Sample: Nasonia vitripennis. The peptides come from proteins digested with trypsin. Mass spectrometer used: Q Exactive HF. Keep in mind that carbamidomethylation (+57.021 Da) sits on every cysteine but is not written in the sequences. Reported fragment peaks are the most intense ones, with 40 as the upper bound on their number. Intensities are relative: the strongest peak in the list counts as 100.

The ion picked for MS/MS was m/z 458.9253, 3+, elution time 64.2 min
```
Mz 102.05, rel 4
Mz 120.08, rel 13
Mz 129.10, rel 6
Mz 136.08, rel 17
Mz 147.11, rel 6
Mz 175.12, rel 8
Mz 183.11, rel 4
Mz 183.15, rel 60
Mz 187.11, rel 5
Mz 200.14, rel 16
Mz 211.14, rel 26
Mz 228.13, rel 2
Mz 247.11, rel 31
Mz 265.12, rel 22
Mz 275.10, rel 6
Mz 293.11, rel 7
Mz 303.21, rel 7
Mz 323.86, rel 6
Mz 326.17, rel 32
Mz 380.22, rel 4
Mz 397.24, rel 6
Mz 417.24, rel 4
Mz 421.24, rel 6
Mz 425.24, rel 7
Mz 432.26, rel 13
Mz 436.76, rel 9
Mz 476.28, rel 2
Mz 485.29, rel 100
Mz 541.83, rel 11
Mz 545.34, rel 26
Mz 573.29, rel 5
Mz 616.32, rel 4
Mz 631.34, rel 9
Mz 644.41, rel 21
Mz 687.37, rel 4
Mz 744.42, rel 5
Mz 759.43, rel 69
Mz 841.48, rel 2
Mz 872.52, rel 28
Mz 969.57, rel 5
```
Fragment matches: y8(2+) = 485.29 | y6 = 759.43 | int. LP-CO = 183.15 | int. PLD = 326.17 | y7 = 872.52 | int. LP = 211.14 | y4 = 545.34 | a2 = 265.12 | y5 = 644.41 | Imm-Y = 136.08 | y3 = 432.26 | y9(2+) = 541.83 | y7(2+) = 436.76 | int. PLDV = 425.24 | y2 = 303.21 | b2 = 293.11 | y1-H2O = 129.10 | b2-H2O = 275.10 | y8(3+) = 323.86 | y1 = 147.11 | y8 = 969.57 | a1 = 102.05 | y6(2+) = 380.22 | y8-H2O(2+) = 476.28
Top candidate: EYLPLDVIERK, probability 0.99
Chemical formula: C63H103N15O19
Theoretical neutral mass: 1373.7555 Da
Bonds covered: 9 of 10
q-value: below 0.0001
Observed mass: 1373.754 Da